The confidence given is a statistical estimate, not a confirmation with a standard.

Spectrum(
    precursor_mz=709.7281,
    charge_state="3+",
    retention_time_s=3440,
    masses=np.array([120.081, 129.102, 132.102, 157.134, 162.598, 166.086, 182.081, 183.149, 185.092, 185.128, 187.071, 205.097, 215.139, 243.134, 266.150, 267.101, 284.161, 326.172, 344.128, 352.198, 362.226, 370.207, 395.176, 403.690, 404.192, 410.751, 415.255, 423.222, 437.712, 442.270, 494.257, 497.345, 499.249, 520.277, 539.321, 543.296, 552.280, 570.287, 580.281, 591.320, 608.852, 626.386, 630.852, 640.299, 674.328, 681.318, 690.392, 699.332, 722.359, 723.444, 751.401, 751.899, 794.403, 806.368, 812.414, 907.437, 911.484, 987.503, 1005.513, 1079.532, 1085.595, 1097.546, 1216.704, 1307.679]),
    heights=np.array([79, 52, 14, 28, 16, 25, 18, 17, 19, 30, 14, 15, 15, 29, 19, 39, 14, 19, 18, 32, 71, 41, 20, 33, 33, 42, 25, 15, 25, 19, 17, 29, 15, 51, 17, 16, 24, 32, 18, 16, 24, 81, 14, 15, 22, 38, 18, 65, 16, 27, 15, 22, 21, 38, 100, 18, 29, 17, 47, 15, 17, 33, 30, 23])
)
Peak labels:
y1 132.102
y3 370.207
y4 499.249
y5 570.287
y6 699.332
y7 812.414
y8 911.484
y10 1097.546
y12 1307.679
y14++ 751.401
b2 185.128
b5 497.345
b6 626.386
b7 723.444
b7++ 362.226
b8++ 410.751
b12 1216.704
b12++ 608.852
y2-H2O 215.139
y3-H2O 352.198
y5-H2O 552.280
y6-H2O 681.318
y7-H2O 794.403
y10-H2O 1079.532
a2 157.134
int(DA) 187.071
int(IE) 243.134
int(PLD) 326.172
int(PPLD) 423.222
int(PPLDA) 494.257
int(PPPLD) 520.277
y14++ isotope 751.899
Match: LAKAIEPPPLDAVIEAEHTL (99%)
PTMs: none
Chemical formula: C97H159N23O30
Monoisotopic mass: 2126.1623 Da
Error: +0.1 ppm
Explained intensity: 57%
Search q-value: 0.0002
Source protein: ATP-dependent RNA helicase A (DHX9, Q08211)
Residues: 817-836
Precursor neutral mass: 2126.162 Da
Residues whose order the peaks leave open: L1-A2, K3-I5, P9-L10, D11-A12, H18-T19

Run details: Taxonomy: Homo sapiens. Conditions of this sample: strain: HEK 293T; extract: chymotrypsin digest. Peptides were produced with chymotrypsin as the protease. Spectra were recorded on Q Exactive using HCD fragmentation.